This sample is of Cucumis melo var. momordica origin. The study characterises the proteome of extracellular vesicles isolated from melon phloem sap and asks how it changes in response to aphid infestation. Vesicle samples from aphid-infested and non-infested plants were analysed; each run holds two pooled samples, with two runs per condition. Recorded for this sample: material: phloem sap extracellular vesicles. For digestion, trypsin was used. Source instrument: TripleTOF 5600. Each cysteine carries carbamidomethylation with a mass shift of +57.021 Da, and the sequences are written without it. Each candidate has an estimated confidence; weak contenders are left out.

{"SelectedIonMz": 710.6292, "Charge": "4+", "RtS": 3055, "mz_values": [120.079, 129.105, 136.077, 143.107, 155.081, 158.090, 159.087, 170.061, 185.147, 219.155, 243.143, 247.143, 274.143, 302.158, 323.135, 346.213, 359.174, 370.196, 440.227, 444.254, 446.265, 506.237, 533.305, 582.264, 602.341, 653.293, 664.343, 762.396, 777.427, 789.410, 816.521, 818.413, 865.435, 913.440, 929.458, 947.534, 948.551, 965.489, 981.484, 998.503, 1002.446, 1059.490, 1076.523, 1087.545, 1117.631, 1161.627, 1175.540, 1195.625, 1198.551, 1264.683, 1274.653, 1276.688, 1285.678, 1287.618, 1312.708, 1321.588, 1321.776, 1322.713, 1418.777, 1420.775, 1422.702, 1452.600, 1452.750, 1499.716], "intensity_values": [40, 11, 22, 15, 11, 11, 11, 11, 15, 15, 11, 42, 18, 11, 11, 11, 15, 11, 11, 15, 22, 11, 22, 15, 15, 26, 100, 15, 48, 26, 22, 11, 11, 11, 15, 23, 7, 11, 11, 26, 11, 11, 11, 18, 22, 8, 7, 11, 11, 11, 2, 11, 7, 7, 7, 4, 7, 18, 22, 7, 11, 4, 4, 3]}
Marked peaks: y4 = 446.27 | y5 = 533.31 | y6 = 664.34 | y7 = 777.43 | y9 = 947.53 | y11 = 1117.63 | y14 = 1418.78 | b2 = 247.14 | b3 = 346.21 | b10 = 998.50 | b12 = 1274.65 | y1-NH3 = 158.09 | b10-NH3 = 981.48 | internal PG = 155.08 | internal PGQANN = 582.26 | immonium F = 120.08 | immonium Y = 136.08
Matches:
1. VFVPGQANNAYIFPGFGLGLIMSGTIR (0.90)
Modified residues: none
Calculated monoisotopic mass: 2838.4891 Da
Precursor mass error: -0.5 ppm
Backbone bonds with an ion: 11 of 26
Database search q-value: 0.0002
Order not fixed by the main ion series: V1-F2, P4-A10, Y11-I12, P14-F16, G17-L18, G19-L20, G24-R27